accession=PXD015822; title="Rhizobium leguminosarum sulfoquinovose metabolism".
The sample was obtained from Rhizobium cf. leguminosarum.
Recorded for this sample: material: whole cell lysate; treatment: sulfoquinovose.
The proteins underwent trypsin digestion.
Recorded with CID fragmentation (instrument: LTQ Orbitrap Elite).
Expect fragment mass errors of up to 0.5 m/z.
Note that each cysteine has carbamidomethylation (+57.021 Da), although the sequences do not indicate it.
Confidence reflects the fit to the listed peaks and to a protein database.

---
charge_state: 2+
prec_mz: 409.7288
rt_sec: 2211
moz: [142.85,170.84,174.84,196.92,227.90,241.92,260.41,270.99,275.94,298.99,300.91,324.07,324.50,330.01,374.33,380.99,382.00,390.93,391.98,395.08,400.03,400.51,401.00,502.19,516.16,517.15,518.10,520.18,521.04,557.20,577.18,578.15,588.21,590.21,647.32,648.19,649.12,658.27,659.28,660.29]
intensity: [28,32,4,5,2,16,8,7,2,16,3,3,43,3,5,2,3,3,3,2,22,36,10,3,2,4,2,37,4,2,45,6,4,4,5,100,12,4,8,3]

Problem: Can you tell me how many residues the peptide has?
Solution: Peptide length = 8 residues.

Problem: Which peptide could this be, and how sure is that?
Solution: GLAGPFTR (confidence 0.99)

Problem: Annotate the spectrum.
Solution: 174.84 [y1]; 275.94 [y2]; 520.18 [y4]; 260.41 [y4++]; 577.18 [y5]; 648.19 [y6]; 324.50 [y6++]; 170.84 [b2]; 241.92 [b3]; 298.99 [b4]; 502.19 [y4-H2O]; 142.85 [a2]; 270.99 [a4]; 400.51 [precursor-H2O++]; 521.04 [y4 iso1]; 578.15 [y5 iso1]; 649.12 [y6 iso1]

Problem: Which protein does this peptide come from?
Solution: D-arabinose 5-phosphate (A4U53_05280, A0A179BH95, Rhizobium leguminosarum), residues 38 to 45 (shared; other genes: 22).

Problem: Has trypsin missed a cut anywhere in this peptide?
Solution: None.